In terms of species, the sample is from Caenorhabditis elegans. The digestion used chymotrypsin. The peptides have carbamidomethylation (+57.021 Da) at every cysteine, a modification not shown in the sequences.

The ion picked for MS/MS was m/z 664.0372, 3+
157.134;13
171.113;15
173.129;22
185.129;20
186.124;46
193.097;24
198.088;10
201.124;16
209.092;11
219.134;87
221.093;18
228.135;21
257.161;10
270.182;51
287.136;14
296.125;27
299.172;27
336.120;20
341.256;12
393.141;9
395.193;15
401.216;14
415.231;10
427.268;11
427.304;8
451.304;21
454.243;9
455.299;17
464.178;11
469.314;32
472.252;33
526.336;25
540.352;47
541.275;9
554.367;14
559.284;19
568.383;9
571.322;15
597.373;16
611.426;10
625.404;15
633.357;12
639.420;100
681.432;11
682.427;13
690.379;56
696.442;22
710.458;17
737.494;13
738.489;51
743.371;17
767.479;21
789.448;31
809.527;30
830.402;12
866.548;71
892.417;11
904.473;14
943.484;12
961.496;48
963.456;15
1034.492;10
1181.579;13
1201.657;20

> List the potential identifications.
  LAGKVAVVAGYGDVGKGSAASL	0.99

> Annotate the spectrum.
157.134 a2; 171.113 internal-VA; 185.129 b2; 186.124 internal-GK; 193.097 internal-GY-CO; 201.124 y2-H2O; 219.134 y2; 221.093 internal-GY; 228.135 internal-VAG; 257.161 internal-AGK; 270.182 internal-VAV; 287.136 internal-GSAA; 336.120 internal-YGD; 393.141 internal-GYGD; 451.304 b5-H2O; 469.314 b5; 540.352 b6; 611.426 a7; 633.357 y7; 639.420 b7; 690.379 y8; 738.489 b8; 789.448 y9; 809.527 b9; 866.548 b10; 904.473 y10; 943.484 y11-H2O; 961.496 y11; 1181.579 y13; 1201.657 b13